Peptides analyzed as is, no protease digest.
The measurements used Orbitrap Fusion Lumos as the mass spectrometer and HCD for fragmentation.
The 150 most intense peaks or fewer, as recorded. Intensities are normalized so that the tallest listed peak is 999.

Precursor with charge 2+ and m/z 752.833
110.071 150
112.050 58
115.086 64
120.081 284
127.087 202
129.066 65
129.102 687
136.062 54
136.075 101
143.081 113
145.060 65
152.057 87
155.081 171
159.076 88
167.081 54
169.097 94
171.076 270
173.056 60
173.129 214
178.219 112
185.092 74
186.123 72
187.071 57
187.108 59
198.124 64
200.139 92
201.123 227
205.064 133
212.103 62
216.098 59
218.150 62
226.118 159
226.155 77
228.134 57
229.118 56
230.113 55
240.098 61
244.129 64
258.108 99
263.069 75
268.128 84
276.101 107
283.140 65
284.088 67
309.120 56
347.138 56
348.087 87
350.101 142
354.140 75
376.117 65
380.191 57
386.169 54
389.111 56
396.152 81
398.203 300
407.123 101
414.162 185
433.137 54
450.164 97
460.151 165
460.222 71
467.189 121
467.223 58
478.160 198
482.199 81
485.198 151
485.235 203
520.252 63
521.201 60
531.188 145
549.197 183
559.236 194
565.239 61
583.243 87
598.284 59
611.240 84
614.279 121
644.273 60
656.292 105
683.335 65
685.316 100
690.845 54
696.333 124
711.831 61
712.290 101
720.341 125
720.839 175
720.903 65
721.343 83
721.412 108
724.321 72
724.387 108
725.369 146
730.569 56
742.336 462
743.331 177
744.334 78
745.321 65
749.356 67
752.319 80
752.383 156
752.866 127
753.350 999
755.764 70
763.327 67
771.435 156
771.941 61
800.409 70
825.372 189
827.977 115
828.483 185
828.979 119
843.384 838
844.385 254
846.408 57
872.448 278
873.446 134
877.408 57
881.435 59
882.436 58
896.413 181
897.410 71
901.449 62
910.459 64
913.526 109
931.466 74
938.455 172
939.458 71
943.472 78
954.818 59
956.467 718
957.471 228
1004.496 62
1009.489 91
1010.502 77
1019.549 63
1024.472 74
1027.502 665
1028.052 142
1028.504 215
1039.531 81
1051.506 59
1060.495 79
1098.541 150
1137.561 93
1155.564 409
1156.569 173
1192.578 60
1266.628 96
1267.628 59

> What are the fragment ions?
398.203: y3 +HEL; 485.235: y4 +S; 614.279: y5 +E; 685.316: y6 +A; 742.336: y7 +G; 843.384: y8 +T; 956.467: y9 +L; 1027.502: y10 +A; 1098.541: y11 +A; 1155.564: y12 +G; 350.101: b3 +SDM[+15.9949]; 407.123: b4 +G; 478.160: b5 +A; 549.197: b6 +A; 763.327: b8 +LT; 380.191: y3-H2O; 467.223: y4-H2O; 724.321: y7-H2O; 825.372: y8-H2O; 938.455: y9-H2O; 1009.489: y10-H2O; 1137.561: y12-H2O; 389.111: b4-H2O; 414.162: b5-CH4SO; 460.151: b5-H2O; 485.198: b6-CH4SO; 531.188: b6-H2O; 598.284: b7-CH4SO; 644.273: b7-H2O; 745.321: b8-H2O; 450.164: a5; 521.201: a6; 212.103: int TGA-H2O; 230.113: int TGA; 240.098: int GAE-H2O; 258.108: int GAE; 276.101: int M[+15.9949]GA; 347.138: int M[+15.9949]GAA; 354.140: int ESH; 110.071: imm H; 844.385: y8 13C; 939.458: y9-H2O 13C; 957.471: y9 13C; 1028.504: y10 13C; 1156.569: y12 13C

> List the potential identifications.
SDM[+15.9949]GAALTGAESHEL (confident)

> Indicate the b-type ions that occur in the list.
b3, b4, b5, b6 and b8.

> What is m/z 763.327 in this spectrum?
The peak at m/z 763.327 is assigned to b8, which represents the first 8 residues (SDMGAALT), charge 1+.

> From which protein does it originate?
Lon protease homolog, mitochondrial (LONP1, P36776), residues 332 to 346.